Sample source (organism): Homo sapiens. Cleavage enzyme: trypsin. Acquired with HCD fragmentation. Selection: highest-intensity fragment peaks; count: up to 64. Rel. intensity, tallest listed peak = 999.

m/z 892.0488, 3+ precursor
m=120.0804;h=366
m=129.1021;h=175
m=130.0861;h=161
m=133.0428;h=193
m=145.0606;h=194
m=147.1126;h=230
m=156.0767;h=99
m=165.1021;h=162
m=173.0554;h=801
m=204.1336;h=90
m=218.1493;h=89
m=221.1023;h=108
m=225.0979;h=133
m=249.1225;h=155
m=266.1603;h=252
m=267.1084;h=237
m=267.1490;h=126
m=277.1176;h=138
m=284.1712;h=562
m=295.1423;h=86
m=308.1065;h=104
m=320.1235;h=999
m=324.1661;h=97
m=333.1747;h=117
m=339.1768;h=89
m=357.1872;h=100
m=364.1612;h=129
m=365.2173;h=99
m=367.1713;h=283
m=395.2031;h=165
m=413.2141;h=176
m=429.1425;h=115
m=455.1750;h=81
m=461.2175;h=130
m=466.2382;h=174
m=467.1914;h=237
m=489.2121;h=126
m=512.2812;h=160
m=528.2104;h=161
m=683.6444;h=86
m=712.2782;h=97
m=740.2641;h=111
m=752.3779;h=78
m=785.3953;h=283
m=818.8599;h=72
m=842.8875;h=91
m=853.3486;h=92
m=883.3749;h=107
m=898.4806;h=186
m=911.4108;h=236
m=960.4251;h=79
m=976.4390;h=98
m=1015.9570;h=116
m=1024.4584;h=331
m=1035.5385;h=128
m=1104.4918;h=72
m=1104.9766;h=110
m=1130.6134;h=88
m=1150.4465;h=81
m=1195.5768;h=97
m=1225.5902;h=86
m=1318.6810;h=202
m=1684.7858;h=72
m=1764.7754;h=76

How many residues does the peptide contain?
20 residues.

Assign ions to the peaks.
- 147.1126: y_1 +K
- 284.1712: y_2 +H
- 413.2141: y_3 +E
- 512.2812: y_4 +V
- 785.3953: y_6 +C[Carbamidomethyl]L
- 898.4806: y_7 +I
- 1035.5385: y_8 +H
- 1195.5768: y_9 +C[Carbamidomethyl]
- 842.8875: y_13++
- 911.4108: y_14++ +H
- 1024.4584: y_16++ +PE
- 173.0554: b_1 +[Carbamyl]-E
- 320.1235: b_2 +F
- 467.1914: b_3 +F
- 129.1021: y_1-H2O
- 130.0861: y_1-NH3
- 266.1603: y_2-H2O
- 395.2031: y_3-H2O
- 145.0606: a_1
- 225.0979: internal HS
- 267.1084: internal EH
- 267.1490: internal FF-CO
- 295.1423: internal FF
- 308.1065: internal FC[Carbamidomethyl]
- 364.1612: internal PEH
- 455.1750: internal FFC[Carbamidomethyl]
- 740.2641: internal PEHSEC[Carbamidomethyl]
- 120.0804: imm(F)
- 133.0428: imm(C(cam))

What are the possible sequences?
* [Carbamyl]-EFFC[Carbamidomethyl]PEHSEC[Carbamidomethyl]IC[Carbamidomethyl]HIC[Carbamidomethyl]LVEHK (prob. 99%)

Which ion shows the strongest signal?
The peak at m/z 320.1235 comes from b_2, that is, the first 2 residues (EF), charge 1+.

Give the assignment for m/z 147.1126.
The ion at m/z 147.1126 is y_1, corresponding to the last residue (K), charge 1+.

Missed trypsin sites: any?
No, none.

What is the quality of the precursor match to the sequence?
The calculated m/z comes out at 892.0484, for an error of +0.5 ppm.